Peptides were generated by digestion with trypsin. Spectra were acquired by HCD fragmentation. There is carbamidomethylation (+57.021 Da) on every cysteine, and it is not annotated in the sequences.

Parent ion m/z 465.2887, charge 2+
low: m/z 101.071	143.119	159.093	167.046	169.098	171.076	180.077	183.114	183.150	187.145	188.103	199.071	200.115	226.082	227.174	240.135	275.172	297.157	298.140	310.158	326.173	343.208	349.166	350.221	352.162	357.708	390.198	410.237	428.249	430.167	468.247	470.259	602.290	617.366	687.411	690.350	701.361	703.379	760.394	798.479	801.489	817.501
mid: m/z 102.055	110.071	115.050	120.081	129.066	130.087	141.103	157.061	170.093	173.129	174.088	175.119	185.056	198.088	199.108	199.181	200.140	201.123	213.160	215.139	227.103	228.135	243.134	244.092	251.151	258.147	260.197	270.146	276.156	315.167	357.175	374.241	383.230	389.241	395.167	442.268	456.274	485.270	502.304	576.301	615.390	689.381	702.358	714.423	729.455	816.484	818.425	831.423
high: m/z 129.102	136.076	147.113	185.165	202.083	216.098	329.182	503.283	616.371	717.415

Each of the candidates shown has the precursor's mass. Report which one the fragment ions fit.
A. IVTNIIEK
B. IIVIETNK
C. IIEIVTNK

Best fit: A
Matching b and y ions: 8 for A, 3 for B and 3 for C.

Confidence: very strong, 98%
Ion assignments: 102.06 imm(E), 129.10 y1-H2O, 130.09 y1-NH3, 147.11 y1, 185.17 a2, 213.16 b2, 258.15 y2-H2O, 276.16 y2, 297.16 VTN-H2O internal, 315.17 VTN internal, 329.18 TNI internal, 389.24 y3, 410.24 b4-H2O, 428.25 b4, 442.27 TNII internal, 470.26 NIIE internal, 616.37 y5, 717.42 y6, 798.48 y7-H2O, 816.48 y7